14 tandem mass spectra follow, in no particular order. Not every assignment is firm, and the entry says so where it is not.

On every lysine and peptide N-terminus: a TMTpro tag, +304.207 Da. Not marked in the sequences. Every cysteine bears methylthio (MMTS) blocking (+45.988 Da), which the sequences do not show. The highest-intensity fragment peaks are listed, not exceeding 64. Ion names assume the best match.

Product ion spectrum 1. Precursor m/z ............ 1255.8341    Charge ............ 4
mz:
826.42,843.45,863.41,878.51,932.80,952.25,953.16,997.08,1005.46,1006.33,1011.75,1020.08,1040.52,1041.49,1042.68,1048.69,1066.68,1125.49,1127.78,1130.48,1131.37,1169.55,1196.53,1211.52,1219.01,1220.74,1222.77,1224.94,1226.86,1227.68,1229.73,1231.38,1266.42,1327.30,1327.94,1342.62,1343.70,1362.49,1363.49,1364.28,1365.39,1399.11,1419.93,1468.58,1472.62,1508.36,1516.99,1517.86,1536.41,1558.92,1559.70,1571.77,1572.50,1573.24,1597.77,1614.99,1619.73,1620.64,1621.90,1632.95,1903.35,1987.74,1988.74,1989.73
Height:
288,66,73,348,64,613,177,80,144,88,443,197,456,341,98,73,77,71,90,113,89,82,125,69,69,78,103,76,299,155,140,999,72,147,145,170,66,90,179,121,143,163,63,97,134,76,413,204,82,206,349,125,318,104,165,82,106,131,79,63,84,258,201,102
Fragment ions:
ion	m/z
y10	1040.52
y11	1169.55
y14^2+	878.51
y15^2+	952.25
y17^2+	1066.68
y19^2+	1229.73
y21^2+	1362.49
y22^2+	1419.93
y23^2+	1468.58
y24^2+	1516.99
y24^3+	1011.75
y29^3+	1226.86
b5	826.42
b10	1342.62
b15	1987.74
b21^2+	1363.49
b25^2+	1632.95
b29^3+ or y31^3+	1327.30
b37^3+ or y25-H2O^2+	1572.50
b10 M+1	1343.70
b15 M+1	1988.74
First choice: MAGFDGSAWDEEEEEPPDHQYYNDFPGKEPPLGGVVDMR at M+1
Confidence in the match: good, 85%
Other candidates: -

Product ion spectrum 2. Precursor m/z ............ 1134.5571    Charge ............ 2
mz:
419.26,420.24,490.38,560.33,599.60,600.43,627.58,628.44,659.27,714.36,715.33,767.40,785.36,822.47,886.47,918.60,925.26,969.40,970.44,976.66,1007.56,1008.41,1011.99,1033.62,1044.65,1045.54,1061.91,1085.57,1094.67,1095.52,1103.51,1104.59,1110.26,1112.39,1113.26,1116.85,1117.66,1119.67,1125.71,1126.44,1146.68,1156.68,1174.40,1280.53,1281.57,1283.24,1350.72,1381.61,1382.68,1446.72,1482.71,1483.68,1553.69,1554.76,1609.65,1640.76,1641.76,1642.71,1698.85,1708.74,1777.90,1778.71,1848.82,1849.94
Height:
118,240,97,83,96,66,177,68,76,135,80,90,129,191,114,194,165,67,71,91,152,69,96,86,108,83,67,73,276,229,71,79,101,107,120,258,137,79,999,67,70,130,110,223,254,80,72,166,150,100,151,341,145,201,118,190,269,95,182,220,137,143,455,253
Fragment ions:
ion	m/z
y6	560.33
y7	659.27
y8	822.47
y11	1095.52
y12	1281.57
y13	1382.68
y14	1483.68
y15	1554.76
y16	1641.76
b1	419.26
b2	490.38
b4	714.36
b5	785.36
b6	886.47
b11	1446.72
b12	1609.65
b13	1708.74
b17^2+	1011.99
b5-H2O	767.40
b7-H2O	969.40
b7-NH3	970.44
b8-NH3	1156.68
p-H2O^2+	1125.71
b4 M+1	715.33
y16 M+1	1642.71
First choice: NAHSATTWSGQ[+0.9840]YVGGAEAR
Confidence in the match: good, 90%
Other candidates: -

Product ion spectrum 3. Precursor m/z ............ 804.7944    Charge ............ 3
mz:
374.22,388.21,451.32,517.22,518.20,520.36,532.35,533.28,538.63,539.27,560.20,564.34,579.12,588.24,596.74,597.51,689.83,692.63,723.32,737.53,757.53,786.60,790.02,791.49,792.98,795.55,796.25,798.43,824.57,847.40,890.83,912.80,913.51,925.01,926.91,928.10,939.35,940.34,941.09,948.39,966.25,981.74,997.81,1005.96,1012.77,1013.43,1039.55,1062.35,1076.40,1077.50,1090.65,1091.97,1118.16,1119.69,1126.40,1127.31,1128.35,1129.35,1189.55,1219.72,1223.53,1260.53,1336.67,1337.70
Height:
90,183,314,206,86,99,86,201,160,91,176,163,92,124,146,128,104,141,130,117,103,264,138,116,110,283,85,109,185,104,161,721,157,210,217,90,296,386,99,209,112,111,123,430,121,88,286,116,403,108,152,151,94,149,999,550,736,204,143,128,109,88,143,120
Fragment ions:
ion	m/z
y1	451.32
y2	564.34
y11^2+	790.02
y12^2+	847.40
y13^2+	890.83
y14^2+	940.34
y15^2+	997.81
b2	533.28
b9	1219.72
p-H2O^3+	798.43
First choice: LDVSNVATDTERLELK at M+1
Confidence in the match: fair, 75%
Other candidates: -

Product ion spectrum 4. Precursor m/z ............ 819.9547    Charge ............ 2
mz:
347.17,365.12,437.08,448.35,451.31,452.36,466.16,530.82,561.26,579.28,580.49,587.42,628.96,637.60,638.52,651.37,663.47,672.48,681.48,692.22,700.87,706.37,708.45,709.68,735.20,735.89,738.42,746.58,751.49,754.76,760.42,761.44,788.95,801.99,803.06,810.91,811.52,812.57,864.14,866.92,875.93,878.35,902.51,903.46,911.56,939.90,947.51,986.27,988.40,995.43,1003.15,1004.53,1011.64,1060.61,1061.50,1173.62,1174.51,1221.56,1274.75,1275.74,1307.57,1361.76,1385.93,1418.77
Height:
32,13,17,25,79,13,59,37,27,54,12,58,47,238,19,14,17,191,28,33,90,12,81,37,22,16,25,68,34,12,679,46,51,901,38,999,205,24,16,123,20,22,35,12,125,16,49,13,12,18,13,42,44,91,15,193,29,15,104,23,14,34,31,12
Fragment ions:
ion	m/z
y4	365.12
y5	466.16
y6	579.28
y8	878.35
b4	761.44
b5	947.51
b6	1060.61
b7	1173.62
b8	1274.75
b9	1361.76
b10	1418.77
y4-H2O	347.17
y6-H2O	561.26
p-H2O^2+	810.91
b6 M+1	1061.50
b7 M+1	1174.51
b8 M+1	1275.74
First choice: INTQWLLTSGTT
Confidence in the match: firm, 99%
Other candidates: -

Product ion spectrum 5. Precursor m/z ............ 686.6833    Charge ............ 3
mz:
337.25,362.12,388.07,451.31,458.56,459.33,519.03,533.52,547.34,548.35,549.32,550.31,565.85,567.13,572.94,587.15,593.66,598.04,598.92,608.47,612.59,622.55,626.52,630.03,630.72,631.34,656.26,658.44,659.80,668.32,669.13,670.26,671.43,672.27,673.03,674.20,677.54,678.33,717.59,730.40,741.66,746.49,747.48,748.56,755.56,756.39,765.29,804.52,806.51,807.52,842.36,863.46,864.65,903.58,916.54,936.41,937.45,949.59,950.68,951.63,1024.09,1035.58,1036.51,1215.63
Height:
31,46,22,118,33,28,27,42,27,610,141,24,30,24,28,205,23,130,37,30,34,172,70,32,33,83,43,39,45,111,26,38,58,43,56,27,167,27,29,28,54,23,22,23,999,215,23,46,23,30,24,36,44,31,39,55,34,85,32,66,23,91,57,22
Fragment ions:
ion	m/z
y1	451.31
y2	548.35
y3	677.54
y4	806.51
y5	863.46
b3	656.26
b5	916.54
b7^2+	598.04
b10^2+	755.56
y2 M+1	549.32
First choice: DHVFLCEGEEPK at M+1
Confidence in the match: firm, 99%
Other candidates: -

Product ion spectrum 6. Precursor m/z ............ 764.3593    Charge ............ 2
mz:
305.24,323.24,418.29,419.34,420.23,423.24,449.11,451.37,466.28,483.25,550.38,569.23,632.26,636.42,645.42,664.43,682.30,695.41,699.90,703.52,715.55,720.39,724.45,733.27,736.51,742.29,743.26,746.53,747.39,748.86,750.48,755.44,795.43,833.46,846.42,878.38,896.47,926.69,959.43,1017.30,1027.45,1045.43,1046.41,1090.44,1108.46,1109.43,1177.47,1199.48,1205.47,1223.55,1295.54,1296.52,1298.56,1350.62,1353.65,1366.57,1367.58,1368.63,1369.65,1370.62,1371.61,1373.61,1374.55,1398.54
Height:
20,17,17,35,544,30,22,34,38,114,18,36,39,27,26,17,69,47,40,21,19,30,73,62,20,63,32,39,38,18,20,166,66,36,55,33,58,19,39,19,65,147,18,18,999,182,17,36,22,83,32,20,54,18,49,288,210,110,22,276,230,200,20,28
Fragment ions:
ion	m/z
y5	483.25
y6	632.26
y7	733.27
y8	846.42
y9	959.43
y10	1108.46
b1	420.23
b2	569.23
b3	682.30
b4	795.43
b5	896.47
b6	1045.43
b8	1199.48
b9	1296.52
b10	1353.65
y5-NH3	466.28
y10-H2O	1090.44
b5-H2O	878.38
b6-H2O	1027.45
p-H2O^2+	755.44
b6 M+1	1046.41
y10 M+1	1109.43
First choice: N[+0.9840]CLLTCPGPGR
Confidence in the match: firm, 99%
Other candidates: -

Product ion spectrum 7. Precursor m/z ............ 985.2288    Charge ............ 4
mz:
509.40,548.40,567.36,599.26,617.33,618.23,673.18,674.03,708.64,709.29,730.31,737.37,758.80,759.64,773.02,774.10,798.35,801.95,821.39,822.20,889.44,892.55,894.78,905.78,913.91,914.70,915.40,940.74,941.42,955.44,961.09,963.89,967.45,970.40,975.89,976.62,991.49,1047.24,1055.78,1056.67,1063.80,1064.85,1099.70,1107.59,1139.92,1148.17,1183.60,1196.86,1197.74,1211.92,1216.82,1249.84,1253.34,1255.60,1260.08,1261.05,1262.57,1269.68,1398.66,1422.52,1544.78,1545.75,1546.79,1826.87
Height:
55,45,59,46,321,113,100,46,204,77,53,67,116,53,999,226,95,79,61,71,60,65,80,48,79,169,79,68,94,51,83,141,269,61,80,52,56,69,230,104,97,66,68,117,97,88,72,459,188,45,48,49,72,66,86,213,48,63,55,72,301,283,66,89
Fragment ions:
ion	m/z
y5	617.33
y6	730.31
y10	1183.60
y16	1826.87
y16^2+	913.91
y20^2+	1099.70
y21^2+	1148.17
y22^2+	1196.86
y22^3+	798.35
y23^2+	1261.05
b1	737.37
b6^2+	673.18
b7^2+	708.64
b8	1544.78
b8^2+	773.02
b9^2+	821.39
b12^2+	941.42
b13^2+	991.49
b25^3+	1107.59
y5-H2O	599.26
b7-NH3	1398.66
y19^2+ or b24-H2O^3+	1063.80
y5 M+1	618.23
b8 M+1	1545.75
First choice: KCEAEEAEPPAATQPQTSETQTSHLPESER at M+2
Confidence in the match: firm, 99%
Other candidates: -

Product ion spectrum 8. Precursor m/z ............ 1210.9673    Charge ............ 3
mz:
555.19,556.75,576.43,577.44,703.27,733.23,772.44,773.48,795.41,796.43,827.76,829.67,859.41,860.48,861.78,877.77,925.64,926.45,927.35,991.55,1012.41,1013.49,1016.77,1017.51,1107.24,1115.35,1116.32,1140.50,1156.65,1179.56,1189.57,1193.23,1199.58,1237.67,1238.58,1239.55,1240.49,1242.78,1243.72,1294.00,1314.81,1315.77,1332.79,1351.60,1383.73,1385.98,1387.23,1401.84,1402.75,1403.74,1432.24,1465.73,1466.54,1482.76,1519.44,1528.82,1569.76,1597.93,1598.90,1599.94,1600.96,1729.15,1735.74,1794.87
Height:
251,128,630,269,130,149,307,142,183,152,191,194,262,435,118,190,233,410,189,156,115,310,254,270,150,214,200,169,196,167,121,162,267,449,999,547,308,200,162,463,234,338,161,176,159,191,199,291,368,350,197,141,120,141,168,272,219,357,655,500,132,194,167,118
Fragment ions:
ion	m/z
y4	555.19
y8	925.64
y9	1012.41
y10	1140.50
y11	1237.67
y18^2+	1016.77
y24^2+	1294.00
y26^2+	1385.98
b3	576.43
b5	772.44
b6	859.41
b9	1156.65
b12	1401.84
b14	1597.93
b12-H2O	1383.73
b28-H2O^2+	1528.82
b3 M+1	577.44
b5 M+1	773.48
First choice: SALPVSPSISSAPVPVEIENLPQSPGTDQHDR at M+2
Confidence in the match: tentative, 40%
Other candidates: SALPVSPSISSAPVPVEIENLPQ[+0.9840]SPGTDQHDR at M+1, tentative, 40%
Either deamidation, or the instrument picked a heavier isotope.

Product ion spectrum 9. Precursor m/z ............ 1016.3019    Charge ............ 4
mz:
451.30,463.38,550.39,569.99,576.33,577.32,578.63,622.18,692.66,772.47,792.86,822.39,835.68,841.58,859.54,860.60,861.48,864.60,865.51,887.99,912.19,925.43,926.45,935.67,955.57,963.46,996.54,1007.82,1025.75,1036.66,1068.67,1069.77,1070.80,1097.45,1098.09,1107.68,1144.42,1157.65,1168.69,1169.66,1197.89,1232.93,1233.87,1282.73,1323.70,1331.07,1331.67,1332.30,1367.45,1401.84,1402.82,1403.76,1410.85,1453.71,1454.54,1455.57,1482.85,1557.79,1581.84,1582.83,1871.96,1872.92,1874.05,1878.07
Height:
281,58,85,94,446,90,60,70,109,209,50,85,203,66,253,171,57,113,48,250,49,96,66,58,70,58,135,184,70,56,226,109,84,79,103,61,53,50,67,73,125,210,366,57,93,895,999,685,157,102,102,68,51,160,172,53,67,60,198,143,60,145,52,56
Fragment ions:
ion	m/z
y1	451.30
y12^2+	835.68
y19^2+	1232.93
y19^3+	822.39
y21^2+	1331.07
y24^2+	1453.71
y28^3+	1097.45
b2	463.38
b3	576.33
b5	772.47
b12	1401.84
y4 or b6	859.54
b3 M+1	577.32
b12 M+1	1402.82
First choice: SALPVSPSISSAPVPVEIENLPQSPGTDQHDRK at M+1
Confidence in the match: fair, 80%
Other candidates: SALPVSPSISSAPVPVEIEN[+0.9840]LPQSPGTDQHDRK, speculative, 5%
Either deamidation, or the instrument picked a heavier isotope.

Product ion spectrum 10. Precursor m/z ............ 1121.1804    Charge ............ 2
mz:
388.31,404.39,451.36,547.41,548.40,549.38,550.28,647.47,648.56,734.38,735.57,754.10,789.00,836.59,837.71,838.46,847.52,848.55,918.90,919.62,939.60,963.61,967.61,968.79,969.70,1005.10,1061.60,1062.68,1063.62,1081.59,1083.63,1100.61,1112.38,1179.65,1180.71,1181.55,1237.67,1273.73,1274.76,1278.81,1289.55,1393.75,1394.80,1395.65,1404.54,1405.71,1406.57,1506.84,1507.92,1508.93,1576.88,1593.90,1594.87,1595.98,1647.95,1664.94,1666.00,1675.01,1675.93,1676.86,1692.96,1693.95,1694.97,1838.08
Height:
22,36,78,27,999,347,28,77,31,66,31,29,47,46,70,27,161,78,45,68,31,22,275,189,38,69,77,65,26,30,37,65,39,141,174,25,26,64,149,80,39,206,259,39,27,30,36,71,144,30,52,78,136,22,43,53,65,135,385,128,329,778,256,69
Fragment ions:
ion	m/z
y1	451.36
y2	548.40
y3	647.47
y4	734.38
y5	847.52
y7	1061.60
y9	1273.73
b1	404.39
b2	836.59
b3	967.61
b5	1179.65
b6	1278.81
b7	1393.75
b8	1506.84
b9	1593.90
b10	1692.96
b9-NH3	1576.88
b10-H2O	1675.01
b10-NH3	1675.93
a3	939.60
a10	1664.94
y2 M+1	549.38
y3 M+1	648.56
y4 M+1	735.57
y5 M+1	848.55
b3 M+1	968.79
y7 M+1	1062.68
b10-NH3 M+1	1676.86
First choice: VKMPDVDISVPK at M+1
Confidence in the match: firm, 99%
Other candidates: -

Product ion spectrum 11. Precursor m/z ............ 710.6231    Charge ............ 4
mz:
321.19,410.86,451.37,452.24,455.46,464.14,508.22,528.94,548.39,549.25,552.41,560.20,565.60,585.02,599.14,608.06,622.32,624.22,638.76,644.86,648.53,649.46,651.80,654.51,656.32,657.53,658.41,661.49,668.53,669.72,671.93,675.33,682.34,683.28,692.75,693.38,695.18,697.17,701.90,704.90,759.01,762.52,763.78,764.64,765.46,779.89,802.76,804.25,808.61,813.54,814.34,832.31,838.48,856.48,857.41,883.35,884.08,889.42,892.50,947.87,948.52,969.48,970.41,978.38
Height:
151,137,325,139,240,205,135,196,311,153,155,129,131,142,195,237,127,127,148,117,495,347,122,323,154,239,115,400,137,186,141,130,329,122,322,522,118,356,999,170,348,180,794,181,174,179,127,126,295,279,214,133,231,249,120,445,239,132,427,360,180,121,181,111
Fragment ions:
ion	m/z
y4	548.39
y5	661.49
y6	762.52
y8	978.38
y10^2+	763.78
b3	682.34
b5	856.48
b10^2+	657.53
b5-H2O	838.48
b10-H2O^2+	648.53
a3	654.51
y4 M+1	549.25
b3 M+1	683.28
b5 M+1	857.41
First choice: ETFSSAEGTVDKDTTIMELR at M+1
Confidence in the match: fair, 75%
Other candidates: -

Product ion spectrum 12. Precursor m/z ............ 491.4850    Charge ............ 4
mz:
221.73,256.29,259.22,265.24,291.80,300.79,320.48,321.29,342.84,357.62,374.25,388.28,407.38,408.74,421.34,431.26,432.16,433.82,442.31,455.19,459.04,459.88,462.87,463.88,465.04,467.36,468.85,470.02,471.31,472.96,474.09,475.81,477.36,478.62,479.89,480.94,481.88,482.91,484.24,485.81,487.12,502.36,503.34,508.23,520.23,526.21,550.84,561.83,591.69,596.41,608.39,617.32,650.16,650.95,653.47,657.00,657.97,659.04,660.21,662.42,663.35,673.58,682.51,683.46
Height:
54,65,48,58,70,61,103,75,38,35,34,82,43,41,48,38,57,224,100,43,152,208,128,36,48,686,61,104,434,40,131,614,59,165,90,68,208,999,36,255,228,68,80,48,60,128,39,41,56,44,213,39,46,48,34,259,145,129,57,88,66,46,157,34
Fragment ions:
ion	m/z
y3	388.28
y4	503.34
y11^2+	682.51
b1	442.31
b9^2+	662.42
b11^3+	526.21
p-H2O^4+	487.12
First choice: HSANM[+15.9949]NFSNHN[+0.9840]NVR
Confidence in the match: tentative, 40%
Other candidates: HSANM[+15.9949]NFSN[+0.9840]HNNVR, tentative, 40%; HSANM[+15.9949]N[+0.9840]FSNHNNVR, speculative, 5%
The fragments leave the site open.

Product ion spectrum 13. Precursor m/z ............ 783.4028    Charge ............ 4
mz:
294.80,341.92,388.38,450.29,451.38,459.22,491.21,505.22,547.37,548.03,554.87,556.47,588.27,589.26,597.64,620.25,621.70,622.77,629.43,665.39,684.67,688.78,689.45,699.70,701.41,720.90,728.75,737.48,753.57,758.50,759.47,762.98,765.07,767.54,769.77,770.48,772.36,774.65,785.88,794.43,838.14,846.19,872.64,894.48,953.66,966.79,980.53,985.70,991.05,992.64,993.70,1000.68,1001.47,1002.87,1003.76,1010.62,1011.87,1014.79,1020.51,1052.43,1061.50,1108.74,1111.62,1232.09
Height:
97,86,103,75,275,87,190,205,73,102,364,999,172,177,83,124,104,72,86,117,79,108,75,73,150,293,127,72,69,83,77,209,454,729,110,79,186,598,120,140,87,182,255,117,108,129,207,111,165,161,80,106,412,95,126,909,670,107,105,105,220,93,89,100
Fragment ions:
ion	m/z
y1	451.38
y2	588.27
y2^2+	294.80
y3	701.41
y6	1014.79
y7	1111.62
y7^2+	556.47
y12^2+	838.14
y15^2+	1011.87
y16^2+	1061.50
b2	459.22
b4	629.43
b5	758.50
b7	872.64
b8^2+	505.22
b9	1108.74
b9^2+	554.87
b12^2+	728.75
b14^2+	846.19
b16^2+	953.66
b17^2+	1010.62
b17-H2O^2+	1001.47
First choice: GPAVEGGHVNM[+31.9898]AFSQSNPPSELHK
Confidence in the match: good, 85%
Other candidates: -

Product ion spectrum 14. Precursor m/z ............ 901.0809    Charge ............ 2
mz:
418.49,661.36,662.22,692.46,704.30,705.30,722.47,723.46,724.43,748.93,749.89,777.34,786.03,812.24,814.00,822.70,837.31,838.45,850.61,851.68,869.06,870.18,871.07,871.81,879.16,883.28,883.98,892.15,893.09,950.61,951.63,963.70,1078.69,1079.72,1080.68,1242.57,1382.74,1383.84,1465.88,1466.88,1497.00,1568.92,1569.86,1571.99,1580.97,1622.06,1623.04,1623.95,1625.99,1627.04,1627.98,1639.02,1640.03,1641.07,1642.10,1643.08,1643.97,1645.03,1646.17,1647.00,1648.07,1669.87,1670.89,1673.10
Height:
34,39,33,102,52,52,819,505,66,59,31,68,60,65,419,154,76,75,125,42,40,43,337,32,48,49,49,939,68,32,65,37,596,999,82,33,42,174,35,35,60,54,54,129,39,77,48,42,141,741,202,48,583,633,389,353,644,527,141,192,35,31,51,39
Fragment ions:
ion	m/z
y3	722.47
y5	950.61
y6	1382.74
b1	418.49
b2	850.61
b3	963.70
b4	1078.69
b6	1625.99
y3-H2O	704.30
y3-NH3	705.30
a2	822.70
b2 M+1	851.68
First choice: LKLDKDR at M+1
Confidence in the match: firm, 98%
Other candidates: -

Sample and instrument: The sample under study is from Homo sapiens. Streptavidin pull-down of biotinylated proteins, on-bead LysC/trypsin digestion, TMTpro 16-plex labelling, high-pH reversed-phase fractionation into 5 fractions; nanoLC C18 on Orbitrap Fusion Lumos, SPS-MS3 reporter quantitation. Experimental condition: strain: neuroblastoma cell line expressing inducible ALK-BirA*; material: cells; extract: streptavidin pull-down of biotinylated proteins. Peptides were generated by digestion with trypsin. Run on Orbitrap Fusion Lumos, fragmented with CID. Low-resolution MS/MS; allow 0.5 m/z on fragment masses.